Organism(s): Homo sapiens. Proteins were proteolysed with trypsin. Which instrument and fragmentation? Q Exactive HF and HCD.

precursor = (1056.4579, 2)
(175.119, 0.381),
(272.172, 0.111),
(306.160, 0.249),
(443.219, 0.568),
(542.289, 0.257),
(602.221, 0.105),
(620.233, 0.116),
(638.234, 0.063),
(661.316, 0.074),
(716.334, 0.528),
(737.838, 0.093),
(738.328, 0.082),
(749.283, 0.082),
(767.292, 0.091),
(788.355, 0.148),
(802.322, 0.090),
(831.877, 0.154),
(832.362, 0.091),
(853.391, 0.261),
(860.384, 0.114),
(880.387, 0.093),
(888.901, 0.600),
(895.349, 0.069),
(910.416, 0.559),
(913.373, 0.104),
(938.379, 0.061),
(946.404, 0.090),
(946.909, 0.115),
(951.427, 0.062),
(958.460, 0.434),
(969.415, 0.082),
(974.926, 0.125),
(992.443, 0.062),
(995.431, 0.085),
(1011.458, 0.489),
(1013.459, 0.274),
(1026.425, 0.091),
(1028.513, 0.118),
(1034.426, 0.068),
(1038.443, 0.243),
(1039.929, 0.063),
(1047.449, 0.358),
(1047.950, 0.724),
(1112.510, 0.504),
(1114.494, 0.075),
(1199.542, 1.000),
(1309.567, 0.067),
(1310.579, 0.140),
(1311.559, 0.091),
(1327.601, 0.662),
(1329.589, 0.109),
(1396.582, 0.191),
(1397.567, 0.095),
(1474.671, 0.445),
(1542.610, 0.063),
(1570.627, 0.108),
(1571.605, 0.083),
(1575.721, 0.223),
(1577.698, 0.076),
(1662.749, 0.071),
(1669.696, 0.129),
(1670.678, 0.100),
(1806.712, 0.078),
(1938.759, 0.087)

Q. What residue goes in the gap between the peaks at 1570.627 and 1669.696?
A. gap=99.069; residue=valine (V); residue mass=99.068

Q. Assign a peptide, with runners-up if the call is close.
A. YGDGGSTFQSTTGHC[Propionamide]VHMR (fairly high, 90%)

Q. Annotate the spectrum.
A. {"175.119": "y1", "306.160": "y2", "443.219": "y3", "542.289": "y4", "716.334": "y5", "853.391": "y6", "910.416": "y7", "1011.458": "y8", "1112.510": "y9", "1199.542": "y10", "1327.601": "y11", "1474.671": "y12", "737.838": "y12^2", "1575.721": "y13", "788.355": "y13^2", "1662.749": "y14", "831.877": "y14^2", "860.384": "y15^2", "888.901": "y16^2", "946.404": "y17^2", "974.926": "y18^2", "913.373": "b9", "1396.582": "b14", "1570.627": "b15", "1669.696": "b16", "1310.579": "y11-17", "880.387": "y16-17^2", "620.233": "b7-18", "767.292": "b8-18", "895.349": "b9-18", "1047.449": "parent-18^2", "1047.950": "parent-17^2", "946.909": "y17^2 iso1"}